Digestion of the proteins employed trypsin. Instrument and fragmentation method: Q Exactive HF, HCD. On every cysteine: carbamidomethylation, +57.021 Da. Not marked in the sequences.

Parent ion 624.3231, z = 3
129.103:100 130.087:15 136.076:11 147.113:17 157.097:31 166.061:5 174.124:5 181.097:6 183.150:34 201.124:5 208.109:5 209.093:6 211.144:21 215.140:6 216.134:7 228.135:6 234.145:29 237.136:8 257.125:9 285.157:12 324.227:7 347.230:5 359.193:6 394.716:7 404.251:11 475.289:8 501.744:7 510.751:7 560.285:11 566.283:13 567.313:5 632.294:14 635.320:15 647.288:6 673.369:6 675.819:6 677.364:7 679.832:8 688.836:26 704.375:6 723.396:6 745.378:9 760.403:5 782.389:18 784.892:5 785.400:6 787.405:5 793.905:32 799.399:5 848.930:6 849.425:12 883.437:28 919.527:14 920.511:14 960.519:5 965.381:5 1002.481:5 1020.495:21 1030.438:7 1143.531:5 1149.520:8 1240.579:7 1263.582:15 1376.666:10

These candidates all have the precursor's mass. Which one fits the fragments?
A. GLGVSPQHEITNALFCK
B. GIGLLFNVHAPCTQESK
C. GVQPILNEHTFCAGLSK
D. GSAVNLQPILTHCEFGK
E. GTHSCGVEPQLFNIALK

C

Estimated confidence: near certain
Ions assigned: 129.103 (a(2)), 130.087 (y(1)-NH3), 147.113 (y(1)), 157.097 (b(2)), 183.150 (internal PI-CO), 201.124 (internal LS), 211.144 (internal PI), 216.134 (y(2)-H2O), 228.135 (internal VQ), 234.145 (y(2)), 285.157 (b(3)), 324.227 (internal PIL), 347.230 (y(3)), 404.251 (y(4)), 475.289 (y(5)), 501.744 (y(9)-H2O++), 510.751 (y(9)++), 567.313 (internal PILNE), 632.294 (y(11)++), 635.320 (y(6)), 679.832 (y(12)-H2O++), 688.836 (y(12)++), 704.375 (internal PILNEH), 745.378 (y(13)++), 782.389 (y(7)), 784.892 (y(14)-H2O++), 785.400 (y(14)-H2O++ M+1), 793.905 (y(14)++), 848.930 (y(15)-H2O++), 849.425 (y(15)-NH3++), 883.437 (y(8)), 1002.481 (y(9)-H2O), 1020.495 (y(9)), 1263.582 (y(11)), 1376.666 (y(12))